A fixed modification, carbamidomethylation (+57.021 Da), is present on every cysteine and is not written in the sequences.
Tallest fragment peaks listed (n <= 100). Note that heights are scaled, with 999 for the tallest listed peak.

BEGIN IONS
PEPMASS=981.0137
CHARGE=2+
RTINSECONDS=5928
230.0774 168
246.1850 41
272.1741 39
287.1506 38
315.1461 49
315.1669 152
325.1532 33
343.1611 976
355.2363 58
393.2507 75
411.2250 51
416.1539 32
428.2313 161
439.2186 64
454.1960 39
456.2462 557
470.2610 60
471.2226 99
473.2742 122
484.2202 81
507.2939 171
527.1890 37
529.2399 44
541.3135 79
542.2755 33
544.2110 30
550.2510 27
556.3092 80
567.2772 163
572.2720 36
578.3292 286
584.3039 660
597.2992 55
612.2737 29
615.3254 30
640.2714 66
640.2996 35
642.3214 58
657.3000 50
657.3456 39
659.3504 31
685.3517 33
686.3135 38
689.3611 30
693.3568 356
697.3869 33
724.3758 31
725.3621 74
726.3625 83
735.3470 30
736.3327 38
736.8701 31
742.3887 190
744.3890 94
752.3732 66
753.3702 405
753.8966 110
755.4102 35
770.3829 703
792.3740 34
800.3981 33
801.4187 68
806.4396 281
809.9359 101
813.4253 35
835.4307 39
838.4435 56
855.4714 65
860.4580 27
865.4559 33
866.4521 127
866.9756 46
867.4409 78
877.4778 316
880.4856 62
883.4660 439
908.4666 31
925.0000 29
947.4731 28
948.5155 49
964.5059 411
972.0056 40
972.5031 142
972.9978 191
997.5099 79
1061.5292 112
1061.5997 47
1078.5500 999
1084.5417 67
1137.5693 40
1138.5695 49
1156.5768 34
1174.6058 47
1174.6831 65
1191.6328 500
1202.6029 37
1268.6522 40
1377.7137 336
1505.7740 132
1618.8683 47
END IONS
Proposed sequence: NDILQWINSALDANFVK (confidence 99%)
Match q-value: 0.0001
Observed mass: 1960.013 Da
Ions assigned: 230.08 = b2, 287.15 = internal QW-CO, 315.15 = internal QW, 315.17 = a3, 325.15 = b3-H2O, 343.16 = b3, 355.24 = internal ILQ, 393.25 = y3, 428.23 = internal LQW, 439.22 = b4-NH3, 456.25 = b4, 470.26 = internal DILQ, 507.29 = y4, 541.31 = internal ILQW, 542.28 = internal QWIN, 556.31 = a5, 567.28 = b5-NH3, 578.33 = y5, 584.30 = b5, 689.36 = y12^2, 693.36 = y6, 742.39 = a6, 744.39 = y13-H2O^2, 752.37 = b6-H2O, 770.38 = b6, 801.42 = y14-NH3^2, 806.44 = y7, 809.94 = y14^2, 855.47 = a7, 860.46 = y8-NH3, 865.46 = b7-H2O, 877.48 = y8, 883.47 = b7, 964.51 = y9, 972.01 = prec-H2O^2, 972.50 = prec-NH3^2, 973.00 = prec-NH3^2 isotope, 997.51 = b8, 1061.53 = y10-NH3, 1078.55 = y10, 1084.54 = b9, 1137.57 = b10-H2O, 1138.57 = b10-H2O isotope, 1174.61 = y11-NH3, 1191.63 = y11, 1268.65 = b11, 1377.71 = y12, 1505.77 = y13, 1618.87 = y14

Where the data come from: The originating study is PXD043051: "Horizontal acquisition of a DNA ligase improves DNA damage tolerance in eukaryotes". The sample was taken from Adineta vaga. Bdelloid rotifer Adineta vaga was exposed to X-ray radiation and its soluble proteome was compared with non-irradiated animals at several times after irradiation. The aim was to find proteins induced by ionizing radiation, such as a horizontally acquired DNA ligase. Conditions of this sample: material: whole animal soluble protein extract. Enzyme used for proteolysis: trypsin. MS used: timsTOF Pro.